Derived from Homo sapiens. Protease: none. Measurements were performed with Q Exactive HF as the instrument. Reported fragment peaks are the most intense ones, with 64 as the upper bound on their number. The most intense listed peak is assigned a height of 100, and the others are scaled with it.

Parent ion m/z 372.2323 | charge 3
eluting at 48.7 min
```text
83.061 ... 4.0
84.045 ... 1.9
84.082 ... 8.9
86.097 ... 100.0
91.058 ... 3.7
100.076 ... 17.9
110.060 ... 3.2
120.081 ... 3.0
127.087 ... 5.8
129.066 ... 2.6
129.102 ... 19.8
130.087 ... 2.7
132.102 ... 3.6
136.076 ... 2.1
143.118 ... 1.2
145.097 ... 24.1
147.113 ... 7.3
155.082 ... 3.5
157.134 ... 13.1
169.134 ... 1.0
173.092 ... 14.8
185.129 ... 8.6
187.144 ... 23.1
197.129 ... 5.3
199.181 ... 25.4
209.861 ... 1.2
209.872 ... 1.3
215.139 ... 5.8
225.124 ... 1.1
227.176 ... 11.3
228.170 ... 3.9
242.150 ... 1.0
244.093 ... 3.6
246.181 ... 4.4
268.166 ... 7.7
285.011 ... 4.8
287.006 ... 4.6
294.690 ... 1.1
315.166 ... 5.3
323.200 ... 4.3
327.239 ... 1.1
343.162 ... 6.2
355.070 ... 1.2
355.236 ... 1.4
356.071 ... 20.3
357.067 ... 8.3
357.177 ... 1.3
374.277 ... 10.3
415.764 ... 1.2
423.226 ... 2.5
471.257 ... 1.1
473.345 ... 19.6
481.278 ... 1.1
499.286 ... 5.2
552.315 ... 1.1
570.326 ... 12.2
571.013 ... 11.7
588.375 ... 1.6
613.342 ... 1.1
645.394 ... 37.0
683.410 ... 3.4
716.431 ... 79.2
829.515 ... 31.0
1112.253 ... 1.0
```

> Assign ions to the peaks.
mz,ion
86.097,imm. L/I
716.431,y7
645.394,y6
829.515,y8
199.181,internal IL-CO
145.097,a2
187.144,internal TI-CO
129.102,y1-H2O
473.345,y4
173.092,b2
157.134,internal LA-CO
227.176,internal IL
374.277,y3
84.082,imm. K-NH3
185.129,internal LA
268.166,b3-H2O
147.113,y1
343.162,internal AGDV
215.139,internal TI
197.129,internal TI-H2O
246.181,y2
323.200,y6 2+
228.170,y2-H2O
244.093,internal AGD
155.082,b2-H2O
130.087,y1-NH3
129.066,internal AG
588.375,y5
355.236,internal ILAG
357.177,internal LAGD
294.690,y5 2+
327.239,internal VKV
242.150,internal LAG

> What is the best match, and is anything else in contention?
ATILAGDVKVK, probability 0.99

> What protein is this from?
Interferon regulatory factor 2-binding protein 2 (IRF2BP2, Q7Z5L9), residues 572 to 582; number of other genes with the same peptide: 1.

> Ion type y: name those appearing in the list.
y1, y2, y3, y4, y5, y6, y7 and y8.

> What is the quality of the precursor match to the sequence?
Calculated m/z: 372.2325; error: -0.6 ppm.

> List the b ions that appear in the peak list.
b2.